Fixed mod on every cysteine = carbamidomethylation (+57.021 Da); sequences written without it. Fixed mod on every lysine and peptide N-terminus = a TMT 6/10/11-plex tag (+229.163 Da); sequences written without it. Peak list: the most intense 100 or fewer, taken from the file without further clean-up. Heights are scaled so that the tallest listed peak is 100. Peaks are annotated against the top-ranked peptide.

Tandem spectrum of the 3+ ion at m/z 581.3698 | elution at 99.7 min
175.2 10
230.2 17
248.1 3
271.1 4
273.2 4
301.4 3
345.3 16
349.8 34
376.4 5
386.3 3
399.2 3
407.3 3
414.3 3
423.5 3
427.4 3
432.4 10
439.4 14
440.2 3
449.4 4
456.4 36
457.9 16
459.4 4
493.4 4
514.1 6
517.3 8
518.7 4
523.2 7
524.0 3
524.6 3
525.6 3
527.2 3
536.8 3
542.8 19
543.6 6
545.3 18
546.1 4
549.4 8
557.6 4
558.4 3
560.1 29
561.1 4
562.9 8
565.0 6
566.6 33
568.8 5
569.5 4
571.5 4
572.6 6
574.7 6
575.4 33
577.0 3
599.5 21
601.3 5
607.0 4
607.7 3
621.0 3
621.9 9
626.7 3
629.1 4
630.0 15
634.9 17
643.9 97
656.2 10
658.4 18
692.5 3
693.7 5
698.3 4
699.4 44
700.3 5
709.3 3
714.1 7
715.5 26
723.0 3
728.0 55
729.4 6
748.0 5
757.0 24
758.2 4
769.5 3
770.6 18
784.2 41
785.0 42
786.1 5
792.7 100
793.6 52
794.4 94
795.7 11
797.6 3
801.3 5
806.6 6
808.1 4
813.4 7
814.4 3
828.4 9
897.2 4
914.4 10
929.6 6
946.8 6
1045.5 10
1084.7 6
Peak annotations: y1 (175.2), y4 (456.4), y6^2 (457.9), y8 (1084.7), y8^2 (542.8), y9^2 (599.5), y10^2 (656.2), y11^2 (699.4), b1 (345.3), b2 (432.4), b3 (545.3), b4 (658.4), b5 (715.5), b6 (828.4), b7 (929.6), b8^2 (643.9), b9^2 (692.5), b10^2 (728.0), b11^2 (785.0), y4-NH3 (439.4), y5-H2O (795.7), b2-H2O (414.3), b8-H2O^2 (634.9), precursor-H2O^3 (575.4), y4-NH3+i (440.2), b3+i (546.1)
Candidate peptides: {"DSILGITKPAIR": 0.99}
Modified residues: only the fixed ones | Matched intensity: 42% | Bond coverage: 11 of 11 | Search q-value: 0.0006 | Protein's organism: Paratrimastix pyriformis

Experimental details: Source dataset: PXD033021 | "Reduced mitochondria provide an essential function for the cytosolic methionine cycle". Taxonomy: Paratrimastix pyriformis. Sample details: material: cells; tmt channels: differential centrifugation subcellular fractions (LOPIT). The digesting enzyme was trypsin. Acquisition: CID on Orbitrap Fusion. Fragment tolerance: 0.5 m/z.